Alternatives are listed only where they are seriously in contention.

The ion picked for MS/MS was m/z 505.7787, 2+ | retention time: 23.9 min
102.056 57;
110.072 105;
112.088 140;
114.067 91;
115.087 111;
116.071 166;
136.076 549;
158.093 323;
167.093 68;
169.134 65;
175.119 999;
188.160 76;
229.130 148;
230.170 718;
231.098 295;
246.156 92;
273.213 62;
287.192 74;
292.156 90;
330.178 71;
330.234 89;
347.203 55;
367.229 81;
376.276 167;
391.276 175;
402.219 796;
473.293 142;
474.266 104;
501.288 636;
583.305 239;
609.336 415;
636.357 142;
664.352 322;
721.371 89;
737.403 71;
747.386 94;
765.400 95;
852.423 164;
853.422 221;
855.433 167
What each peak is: 112.09 immonium R-NH3, 136.08 immonium Y, 158.09 y1-NH3, 175.12 y1, 229.13 y2-NH3, 230.17 tag ion, 246.16 y2, 287.19 b1, 330.18 y3-NH3, 347.20 y3, 402.22 b2, 473.29 a3, 501.29 b3, 609.34 y5, 636.36 a4, 664.35 b4, 737.40 a5, 747.39 b5-H2O, 765.40 b5
ID: (tmt)-GDVYTAR 0.99
Modifications: a TMT 6/10/11-plex tag on the N-terminus
Precursor error: +3.3 ppm
Matched intensity: 69%
Bonds covered: 6 of 6
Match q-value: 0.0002
Taxon: Mus musculus

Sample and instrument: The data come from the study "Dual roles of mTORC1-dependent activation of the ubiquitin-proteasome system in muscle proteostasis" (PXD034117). The sample was sourced from Mus musculus. Sample details: material: skeletal muscle. The peptides result from digestion with trypsin. Instrument: Q Exactive HF.